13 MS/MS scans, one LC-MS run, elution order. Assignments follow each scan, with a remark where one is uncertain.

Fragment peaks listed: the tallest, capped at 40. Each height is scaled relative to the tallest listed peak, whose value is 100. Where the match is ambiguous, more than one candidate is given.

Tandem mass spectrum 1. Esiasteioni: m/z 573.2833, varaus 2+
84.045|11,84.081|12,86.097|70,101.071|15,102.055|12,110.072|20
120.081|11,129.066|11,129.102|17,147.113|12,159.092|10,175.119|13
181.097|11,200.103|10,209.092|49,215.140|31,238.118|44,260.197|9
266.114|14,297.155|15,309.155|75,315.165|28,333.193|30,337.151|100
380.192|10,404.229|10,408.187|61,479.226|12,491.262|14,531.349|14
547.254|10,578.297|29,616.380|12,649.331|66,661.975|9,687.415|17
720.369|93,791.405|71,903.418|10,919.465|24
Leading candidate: EPGAAAASSAWK
Chance of being right: 0.99
Peak annotations:
84.045|11 [immonium E-H2O],84.081|12 [immonium K-NH3],86.097|70 [?],101.071|15 [int GA-CO],102.055|12 [a1],110.072|20 [?]
120.081|11 [?],129.066|11 [int GA],129.102|17 [y1-H2O],147.113|12 [y1],159.092|10 [immonium W],175.119|13 [?]
181.097|11 [?],200.103|10 [int GAA],209.092|49 [b2-H2O],215.140|31 [?],238.118|44 [?],260.197|9 [?]
266.114|14 [b3-H2O],297.155|15 [int PGAA],309.155|75 [?],315.165|28 [?],333.193|30 [y2],337.151|100 [b4-H2O]
380.192|10 [?],404.229|10 [y3],408.187|61 [b5-H2O],479.226|12 [b6-H2O],491.262|14 [y4],531.349|14 [?]
547.254|10 [?],578.297|29 [y5],616.380|12 [?],649.331|66 [y6],661.975|9 [?],687.415|17 [?]
720.369|93 [y7],791.405|71 [y8],903.418|10 [?],919.465|24 [y10]

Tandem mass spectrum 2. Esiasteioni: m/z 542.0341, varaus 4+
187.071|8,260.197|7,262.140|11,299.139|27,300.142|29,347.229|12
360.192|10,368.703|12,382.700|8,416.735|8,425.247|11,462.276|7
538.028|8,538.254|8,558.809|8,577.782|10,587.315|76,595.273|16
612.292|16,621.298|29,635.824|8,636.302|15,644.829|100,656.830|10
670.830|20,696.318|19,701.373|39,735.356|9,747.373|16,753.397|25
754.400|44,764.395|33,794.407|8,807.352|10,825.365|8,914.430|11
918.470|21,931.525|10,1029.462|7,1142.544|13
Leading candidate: KKTGYGELN[Deamidated]GNAGEREISLK
Chance of being right: 0.90
Peak annotations:
187.071|8 [int GE],260.197|7 [y2],262.140|11 [?],299.139|27 [?],300.142|29 [?],347.229|12 [y3]
360.192|10 [?],368.703|12 [?],382.700|8 [b7 2+],416.735|8 [?],425.247|11 [?],462.276|7 [?]
538.028|8 [?],538.254|8 [?],558.809|8 [y10 2+],577.782|10 [?],587.315|76 [y11 2+],595.273|16 [?]
612.292|16 [?],621.298|29 [?],635.824|8 [y12-H2O 2+],636.302|15 [?],644.829|100 [y12 2+],656.830|10 [?]
670.830|20 [?],696.318|19 [?],701.373|39 [y13 2+],735.356|9 [?],747.373|16 [b7-NH3],753.397|25 [?]
754.400|44 [?],764.395|33 [b7],794.407|8 [y15 2+],807.352|10 [?],825.365|8 [?],914.430|11 [?]
918.470|21 [?],931.525|10 [y8],1029.462|7 [?],1142.544|13 [?]

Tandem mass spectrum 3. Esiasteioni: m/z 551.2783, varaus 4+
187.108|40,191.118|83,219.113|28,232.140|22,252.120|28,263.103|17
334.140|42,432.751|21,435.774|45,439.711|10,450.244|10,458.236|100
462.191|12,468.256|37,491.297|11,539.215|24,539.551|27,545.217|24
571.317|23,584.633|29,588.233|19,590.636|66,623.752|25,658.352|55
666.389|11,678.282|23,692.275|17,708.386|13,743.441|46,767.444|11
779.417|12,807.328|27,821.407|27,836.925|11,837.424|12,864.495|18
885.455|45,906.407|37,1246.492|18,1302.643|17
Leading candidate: AFDVPDAEAREHPTVVPSHK
Chance of being right: 0.90
Peak annotations:
187.108|40 [?],191.118|83 [a2],219.113|28 [b2],232.140|22 [?],252.120|28 [?],263.103|17 [?]
334.140|42 [b3],432.751|21 [y8 2+],435.774|45 [?],439.711|10 [?],450.244|10 [y4-H2O],458.236|100 [?]
462.191|12 [?],468.256|37 [y4],491.297|11 [?],539.215|24 [?],539.551|27 [?],545.217|24 [?]
571.317|23 [?],584.633|29 [?],588.233|19 [?],590.636|66 [y16 3+],623.752|25 [?],658.352|55 [?]
666.389|11 [y6],678.282|23 [?],692.275|17 [?],708.386|13 [?],743.441|46 [?],767.444|11 [y7]
779.417|12 [y14 2+],807.328|27 [?],821.407|27 [?],836.925|11 [y15 2+],837.424|12 [y15 2+ isotope],864.495|18 [y8]
885.455|45 [y16 2+],906.407|37 [?],1246.492|18 [?],1302.643|17 [?]
Probable second peptide in the scan: DDRDASFHC[Carbamidomethyl]AAHYSLPEGR (4+, m/z 551.74): y2 at 232.140; y4 at 458.236; y5 at 571.317; y6 at 658.352; b7 at 807.328; b11 at 1246.492

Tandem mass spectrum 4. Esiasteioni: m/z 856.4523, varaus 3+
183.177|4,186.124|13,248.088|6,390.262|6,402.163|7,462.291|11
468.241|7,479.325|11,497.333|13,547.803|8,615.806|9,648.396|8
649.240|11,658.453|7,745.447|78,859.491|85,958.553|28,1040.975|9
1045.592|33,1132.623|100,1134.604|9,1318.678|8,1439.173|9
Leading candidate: GKTPVFQSSQTSSVSSVNPSVTTIK via the M+1 peak
Chance of being right: 0.90
Peak annotations:
183.177|4 [?],186.124|13 [b2],248.088|6 [?],390.262|6 [?],402.163|7 [?],462.291|11 [y4]
468.241|7 [?],479.325|11 [?],497.333|13 [?],547.803|8 [?],615.806|9 [b12-H2O 2+],648.396|8 [y6]
649.240|11 [?],658.453|7 [?],745.447|78 [y7],859.491|85 [y8],958.553|28 [y9],1040.975|9 [?]
1045.592|33 [y10],1132.623|100 [y11],1134.604|9 [?],1318.678|8 [?],1439.173|9 [?]

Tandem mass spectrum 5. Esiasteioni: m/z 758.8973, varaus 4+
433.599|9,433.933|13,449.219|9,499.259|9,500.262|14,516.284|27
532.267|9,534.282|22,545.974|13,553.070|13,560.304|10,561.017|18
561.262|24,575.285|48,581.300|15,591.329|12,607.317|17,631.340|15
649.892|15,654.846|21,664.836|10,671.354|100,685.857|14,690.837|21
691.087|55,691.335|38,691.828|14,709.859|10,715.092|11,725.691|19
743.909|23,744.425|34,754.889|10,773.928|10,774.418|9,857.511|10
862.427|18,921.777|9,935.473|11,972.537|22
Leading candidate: KVVEINHEDLGHDHVSHLDILAVQEGK via the M+1 peak
Chance of being right: 0.60
Peak annotations:
433.599|9 [?],433.933|13 [?],449.219|9 [?],499.259|9 [?],500.262|14 [?],516.284|27 [?]
532.267|9 [?],534.282|22 [?],545.974|13 [?],553.070|13 [?],560.304|10 [y5],561.017|18 [?]
561.262|24 [?],575.285|48 [?],581.300|15 [?],591.329|12 [?],607.317|17 [?],631.340|15 [y6]
649.892|15 [?],654.846|21 [?],664.836|10 [?],671.354|100 [?],685.857|14 [?],690.837|21 [?]
691.087|55 [?],691.335|38 [?],691.828|14 [?],709.859|10 [?],715.092|11 [?],725.691|19 [b19 3+]
743.909|23 [?],744.425|34 [y7],754.889|10 [?],773.928|10 [?],774.418|9 [?],857.511|10 [y8]
862.427|18 [?],921.777|9 [?],935.473|11 [y25 3+],972.537|22 [y9]

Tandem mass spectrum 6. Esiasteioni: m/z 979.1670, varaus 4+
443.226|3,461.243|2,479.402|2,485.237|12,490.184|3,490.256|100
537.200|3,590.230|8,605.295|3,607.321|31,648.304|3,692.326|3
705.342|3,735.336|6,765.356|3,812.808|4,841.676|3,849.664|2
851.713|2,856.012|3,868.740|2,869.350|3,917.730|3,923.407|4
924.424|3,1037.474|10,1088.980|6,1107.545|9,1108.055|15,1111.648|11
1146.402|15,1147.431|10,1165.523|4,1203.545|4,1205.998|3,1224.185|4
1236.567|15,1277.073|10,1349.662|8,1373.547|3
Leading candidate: MLDAC[Carbamidomethyl]SHSEDPEHDISGEMNATHIAQGSQESC[Carbamidomethyl]ITR
Chance of being right: 0.60
Peak annotations:
443.226|3 [?],461.243|2 [?],479.402|2 [?],485.237|12 [?],490.184|3 [?],490.256|100 [?]
537.200|3 [?],590.230|8 [?],605.295|3 [?],607.321|31 [?],648.304|3 [?],692.326|3 [?]
705.342|3 [?],735.336|6 [y13-NH3 2+],765.356|3 [y6],812.808|4 [b14 2+],841.676|3 [?],849.664|2 [?]
851.713|2 [?],856.012|3 [?],868.740|2 [?],869.350|3 [b15 2+],917.730|3 [?],923.407|4 [y25 3+]
924.424|3 [?],1037.474|10 [y9],1088.980|6 [y20 2+],1107.545|9 [?],1108.055|15 [?],1111.648|11 [?]
1146.402|15 [b10],1147.431|10 [?],1165.523|4 [y10],1203.545|4 [?],1205.998|3 [?],1224.185|4 [?]
1236.567|15 [y11],1277.073|10 [?],1349.662|8 [y12],1373.547|3 [?]

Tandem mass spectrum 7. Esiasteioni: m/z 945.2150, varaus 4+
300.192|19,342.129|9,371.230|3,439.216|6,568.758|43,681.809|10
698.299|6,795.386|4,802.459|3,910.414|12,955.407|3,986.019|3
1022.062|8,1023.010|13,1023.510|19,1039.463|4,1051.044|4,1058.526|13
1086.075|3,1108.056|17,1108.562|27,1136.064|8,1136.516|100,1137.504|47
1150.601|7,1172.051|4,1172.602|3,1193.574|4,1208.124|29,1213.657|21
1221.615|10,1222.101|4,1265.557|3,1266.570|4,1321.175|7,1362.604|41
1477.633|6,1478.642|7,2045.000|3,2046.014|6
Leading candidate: TVVAPSAVAGKRPPEPTTPWQEDPEPEDENLYEK via the M+1 peak
Chance of being right: 0.90
Peak annotations:
300.192|19 [b3],342.129|9 [int EDP],371.230|3 [b4],439.216|6 [y3],568.758|43 [y9 2+],681.809|10 [y11 2+]
698.299|6 [int PEDENL],795.386|4 [y6],802.459|3 [?],910.414|12 [y7],955.407|3 [?],986.019|3 [?]
1022.062|8 [b20 2+],1023.010|13 [?],1023.510|19 [?],1039.463|4 [y8],1051.044|4 [?],1058.526|13 [?]
1086.075|3 [b21 2+],1108.056|17 [?],1108.562|27 [?],1136.064|8 [?],1136.516|100 [y9],1137.504|47 [?]
1150.601|7 [b22 2+],1172.051|4 [?],1172.602|3 [?],1193.574|4 [?],1208.124|29 [b23 2+],1213.657|21 [?]
1221.615|10 [?],1222.101|4 [?],1265.557|3 [y10],1266.570|4 [y10 isotope],1321.175|7 [b25 2+],1362.604|41 [y11]
1477.633|6 [y12],1478.642|7 [y12 isotope],2045.000|3 [?],2046.014|6 [?]

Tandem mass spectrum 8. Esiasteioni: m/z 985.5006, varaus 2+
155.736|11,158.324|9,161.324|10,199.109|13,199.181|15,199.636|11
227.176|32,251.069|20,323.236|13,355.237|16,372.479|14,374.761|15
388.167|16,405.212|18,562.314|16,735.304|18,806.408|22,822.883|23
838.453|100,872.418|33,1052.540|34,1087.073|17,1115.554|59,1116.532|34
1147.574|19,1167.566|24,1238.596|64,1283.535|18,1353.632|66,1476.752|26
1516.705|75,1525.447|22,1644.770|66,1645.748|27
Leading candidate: LLVGAYDADVDIRDYSGK
Chance of being right: 0.90
Peak annotations:
155.736|11 [?],158.324|9 [?],161.324|10 [?],199.109|13 [?],199.181|15 [a2],199.636|11 [?]
227.176|32 [b2],251.069|20 [?],323.236|13 [?],355.237|16 [?],372.479|14 [?],374.761|15 [?]
388.167|16 [?],405.212|18 [?],562.314|16 [?],735.304|18 [?],806.408|22 [?],822.883|23 [y15 2+]
838.453|100 [y7],872.418|33 [y16 2+],1052.540|34 [y9],1087.073|17 [?],1115.554|59 [?],1116.532|34 [?]
1147.574|19 [?],1167.566|24 [y10],1238.596|64 [y11],1283.535|18 [?],1353.632|66 [y12],1476.752|26 [?]
1516.705|75 [y13],1525.447|22 [?],1644.770|66 [y15],1645.748|27 [?]

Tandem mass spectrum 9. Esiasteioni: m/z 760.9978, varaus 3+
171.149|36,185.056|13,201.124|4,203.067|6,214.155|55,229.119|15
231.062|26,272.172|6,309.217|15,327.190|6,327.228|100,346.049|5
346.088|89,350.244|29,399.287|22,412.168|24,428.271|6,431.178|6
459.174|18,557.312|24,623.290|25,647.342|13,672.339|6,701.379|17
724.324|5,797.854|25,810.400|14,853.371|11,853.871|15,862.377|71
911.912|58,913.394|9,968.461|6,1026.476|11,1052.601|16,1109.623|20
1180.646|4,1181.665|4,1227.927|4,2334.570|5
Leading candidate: DDDLVEFSDLESEDDERPR
Chance of being right: 0.99
Peak annotations:
171.149|36 [?],185.056|13 [?],201.124|4 [int DL-CO],203.067|6 [a2],214.155|55 [?],229.119|15 [int DL]
231.062|26 [b2],272.172|6 [y2],309.217|15 [?],327.190|6 [?],327.228|100 [?],346.049|5 [?]
346.088|89 [b3],350.244|29 [?],399.287|22 [?],412.168|24 [?],428.271|6 [y3],431.178|6 [a4]
459.174|18 [b4],557.312|24 [y4],623.290|25 [y10 2+],647.342|13 [?],672.339|6 [y5],701.379|17 [?]
724.324|5 [y12 2+],797.854|25 [y13 2+],810.400|14 [?],853.371|11 [y14-H2O 2+],853.871|15 [y14-NH3 2+],862.377|71 [y14 2+]
911.912|58 [y15 2+],913.394|9 [?],968.461|6 [y16 2+],1026.476|11 [?],1052.601|16 [?],1109.623|20 [?]
1180.646|4 [?],1181.665|4 [?],1227.927|4 [?],2334.570|5 [?]

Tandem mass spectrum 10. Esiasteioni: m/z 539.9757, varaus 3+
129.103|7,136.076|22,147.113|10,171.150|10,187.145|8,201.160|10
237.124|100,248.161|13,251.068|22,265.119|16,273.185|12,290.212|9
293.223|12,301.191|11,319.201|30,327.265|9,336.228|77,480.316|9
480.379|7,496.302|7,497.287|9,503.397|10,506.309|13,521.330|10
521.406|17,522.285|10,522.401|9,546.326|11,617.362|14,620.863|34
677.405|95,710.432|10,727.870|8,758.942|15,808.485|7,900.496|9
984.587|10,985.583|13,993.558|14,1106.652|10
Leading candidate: TYLARLPWAGQLTK
Chance of being right: 0.99
Peak annotations:
129.103|7 [y1-H2O],136.076|22 [immonium Y],147.113|10 [y1],171.150|10 [?],187.145|8 [?],201.160|10 [?]
237.124|100 [a2],248.161|13 [y2],251.068|22 [?],265.119|16 [b2],273.185|12 [?],290.212|9 [?]
293.223|12 [?],301.191|11 [?],319.201|30 [?],327.265|9 [?],336.228|77 [?],480.316|9 [?]
480.379|7 [?],496.302|7 [?],497.287|9 [?],503.397|10 [?],506.309|13 [?],521.330|10 [?]
521.406|17 [?],522.285|10 [?],522.401|9 [?],546.326|11 [y5],617.362|14 [y6],620.863|34 [y11 2+]
677.405|95 [y12 2+],710.432|10 [?],727.870|8 [?],758.942|15 [y13 2+],808.485|7 [?],900.496|9 [y8]
984.587|10 [?],985.583|13 [?],993.558|14 [?],1106.652|10 [?]

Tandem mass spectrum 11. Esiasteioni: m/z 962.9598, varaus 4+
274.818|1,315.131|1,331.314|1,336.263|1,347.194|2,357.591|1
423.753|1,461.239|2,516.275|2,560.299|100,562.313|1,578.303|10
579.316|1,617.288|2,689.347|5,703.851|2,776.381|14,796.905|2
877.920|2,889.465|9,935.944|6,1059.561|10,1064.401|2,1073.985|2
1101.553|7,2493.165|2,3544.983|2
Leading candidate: LRYTEEGKDVDVSVYDFEEEQQEGLLSEVNAEK via the M+1 peak
Chance of being right: 0.90
Peak annotations:
274.818|1 [?],315.131|1 [int QEG],331.314|1 [?],336.263|1 [?],347.194|2 [y3],357.591|1 [?]
423.753|1 [?],461.239|2 [y4],516.275|2 [?],560.299|100 [y5],562.313|1 [?],578.303|10 [?]
579.316|1 [?],617.288|2 [?],689.347|5 [y6],703.851|2 [?],776.381|14 [y7],796.905|2 [?]
877.920|2 [b15 2+],889.465|9 [y8],935.944|6 [?],1059.561|10 [y10],1064.401|2 [?],1073.985|2 [?]
1101.553|7 [?],2493.165|2 [?],3544.983|2 [?]

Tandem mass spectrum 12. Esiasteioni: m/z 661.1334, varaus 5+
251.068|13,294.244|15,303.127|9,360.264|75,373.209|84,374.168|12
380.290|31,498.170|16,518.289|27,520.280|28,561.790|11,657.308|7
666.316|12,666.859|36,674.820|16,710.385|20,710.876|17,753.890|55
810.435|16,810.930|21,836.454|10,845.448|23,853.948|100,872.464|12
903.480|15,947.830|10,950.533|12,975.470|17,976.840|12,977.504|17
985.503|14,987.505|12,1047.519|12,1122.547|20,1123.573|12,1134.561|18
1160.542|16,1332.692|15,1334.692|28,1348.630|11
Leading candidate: STNASFTLGHGFQFVSLSSPLHNHTLFPEK via the M+1 peak
Chance of being right: 0.90
Peak annotations:
251.068|13 [?],294.244|15 [?],303.127|9 [b3],360.264|75 [?],373.209|84 [y3],374.168|12 [b4]
380.290|31 [?],498.170|16 [?],518.289|27 [?],520.280|28 [y4],561.790|11 [y9 2+],657.308|7 [?]
666.316|12 [?],666.859|36 [y11 2+],674.820|16 [b13 2+],710.385|20 [?],710.876|17 [?],753.890|55 [y13 2+]
810.435|16 [y14 2+],810.930|21 [y14 2+ isotope],836.454|10 [?],845.448|23 [?],853.948|100 [y15 2+],872.464|12 [?]
903.480|15 [y16 2+],947.830|10 [?],950.533|12 [?],975.470|17 [?],976.840|12 [?],977.504|17 [?]
985.503|14 [y8],987.505|12 [?],1047.519|12 [?],1122.547|20 [?],1123.573|12 [?],1134.561|18 [?]
1160.542|16 [?],1332.692|15 [y11],1334.692|28 [?],1348.630|11 [b13]

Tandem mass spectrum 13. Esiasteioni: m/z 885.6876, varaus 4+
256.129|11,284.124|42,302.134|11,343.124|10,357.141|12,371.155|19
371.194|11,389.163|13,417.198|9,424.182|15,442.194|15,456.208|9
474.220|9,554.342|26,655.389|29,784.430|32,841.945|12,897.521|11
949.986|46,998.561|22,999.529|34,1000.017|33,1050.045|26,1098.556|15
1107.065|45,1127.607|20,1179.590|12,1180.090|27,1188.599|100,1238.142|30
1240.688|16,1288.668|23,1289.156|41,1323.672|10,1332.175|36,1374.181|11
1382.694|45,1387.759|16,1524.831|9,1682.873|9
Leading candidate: DSVSASEVTSTVYNTVSEGTHFLETIETPRPGK via the M+1 peak
Chance of being right: 0.90
Peak annotations:
256.129|11 [?],284.124|42 [b3-H2O],302.134|11 [b3],343.124|10 [?],357.141|12 [?],371.155|19 [b4-H2O]
371.194|11 [?],389.163|13 [b4],417.198|9 [int SEVT],424.182|15 [?],442.194|15 [b5-H2O],456.208|9 [?]
474.220|9 [?],554.342|26 [y5],655.389|29 [y6],784.430|32 [y7],841.945|12 [y15 2+],897.521|11 [y8]
949.986|46 [y17 2+],998.561|22 [y9],999.529|34 [y18 2+],1000.017|33 [?],1050.045|26 [y19 2+],1098.556|15 [y20-NH3 2+]
1107.065|45 [y20 2+],1127.607|20 [y10],1179.590|12 [y21-H2O 2+],1180.090|27 [y21-NH3 2+],1188.599|100 [y21 2+],1238.142|30 [y22 2+]
1240.688|16 [y11],1288.668|23 [y23 2+],1289.156|41 [?],1323.672|10 [y24-NH3 2+],1332.175|36 [y24 2+],1374.181|11 [y25-NH3 2+]
1382.694|45 [y25 2+],1387.759|16 [y12],1524.831|9 [y13],1682.873|9 [y15]

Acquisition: The biological material was derived from Homo sapiens. Experimental condition: strain: U2OS; extract: His10-SUMO-2 conjugate purification (denaturing). The digesting enzyme was trypsin. Fragmented using HCD.